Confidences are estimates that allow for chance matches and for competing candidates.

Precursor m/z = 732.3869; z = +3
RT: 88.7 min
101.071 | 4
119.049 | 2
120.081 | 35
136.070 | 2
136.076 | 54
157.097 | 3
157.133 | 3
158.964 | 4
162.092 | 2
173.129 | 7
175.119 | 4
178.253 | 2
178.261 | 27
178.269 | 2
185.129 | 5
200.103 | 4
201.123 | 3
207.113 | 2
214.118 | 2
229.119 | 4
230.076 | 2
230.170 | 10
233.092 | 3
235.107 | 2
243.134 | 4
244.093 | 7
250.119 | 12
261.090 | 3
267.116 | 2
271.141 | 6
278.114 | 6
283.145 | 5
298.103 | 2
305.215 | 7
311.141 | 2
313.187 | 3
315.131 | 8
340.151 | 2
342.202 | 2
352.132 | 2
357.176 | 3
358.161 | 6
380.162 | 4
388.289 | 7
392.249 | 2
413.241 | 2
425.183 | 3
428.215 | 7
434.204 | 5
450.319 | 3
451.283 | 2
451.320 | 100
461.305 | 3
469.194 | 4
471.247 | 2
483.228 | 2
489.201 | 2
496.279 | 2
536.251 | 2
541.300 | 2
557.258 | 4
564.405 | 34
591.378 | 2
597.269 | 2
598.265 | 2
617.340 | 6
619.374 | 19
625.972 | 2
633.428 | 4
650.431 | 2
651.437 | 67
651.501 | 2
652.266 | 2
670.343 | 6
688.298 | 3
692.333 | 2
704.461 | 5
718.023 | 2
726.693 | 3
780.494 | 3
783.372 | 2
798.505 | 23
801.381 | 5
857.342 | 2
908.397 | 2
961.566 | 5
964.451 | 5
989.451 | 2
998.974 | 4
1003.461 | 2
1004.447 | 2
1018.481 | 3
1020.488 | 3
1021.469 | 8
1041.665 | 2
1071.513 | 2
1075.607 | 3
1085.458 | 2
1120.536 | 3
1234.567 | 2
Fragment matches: 451.32 = y1 | 564.41 = y2 | 651.44 = y3 | 798.51 = y4 | 961.57 = y5 | 1075.61 = y6 | 185.13 = b2 | 313.19 = b3 | 428.22 = b4 | 541.30 = b5 | 670.34 = b6 | 801.38 = b7 | 964.45 = b8 | 1021.47 = b9 | 1120.54 = b10 | 633.43 = y3-H2O | 780.49 = y4-H2O | 783.37 = b7-H2O | 1003.46 = b9-H2O | 1004.45 = b9-NH3 | 157.13 = a2 | 157.10 = internal GV | 173.13 = internal SI-CO | 200.10 = internal AQ | 201.12 = internal SI | 207.11 = internal FS-CO | 214.12 = internal VN | 229.12 = internal DL | 235.11 = internal FS | 243.13 = internal LE | 244.09 = internal QD | 250.12 = internal NY-CO | 261.09 = internal EM | 271.14 = internal GVN | 278.11 = internal NY | 283.15 = internal YF-CO | 311.14 = internal YF | 315.13 = internal AQD | 340.15 = internal DLE-H2O | 352.13 = internal MYG | 357.18 = internal QDL | 358.16 = internal DLE | 425.18 = internal NYF | 434.20 = internal YGVN | 489.20 = internal DLEM | 101.07 = Q immonium | 120.08 = F immonium | 136.08 = Y immonium | 305.22 = cleaved tag
Possible identities:
1. IAQDLEMYGVNYFSIK(tmtpro) 99%
PTMs: a TMTpro tag on K16; Molecular formula: C95[13C]7H156N20[15N]2O29S; Share of listed intensity explained: 73%; Backbone bonds with an ion: 14 of 15; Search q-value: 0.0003; Protein match: Moesin (Msn, P26041); Position in protein: 194-209; Neutral mass: 2194.139 Da

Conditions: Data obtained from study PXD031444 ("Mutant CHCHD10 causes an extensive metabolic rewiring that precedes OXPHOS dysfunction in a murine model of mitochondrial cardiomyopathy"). The sample analysed here came from Mus musculus. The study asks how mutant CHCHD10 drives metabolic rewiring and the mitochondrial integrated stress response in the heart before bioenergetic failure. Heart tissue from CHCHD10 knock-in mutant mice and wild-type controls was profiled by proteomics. Experimental condition: material: heart. Enzymatic digestion was performed using trypsin. Fragment spectra were generated by HCD and measured on Orbitrap Fusion Lumos.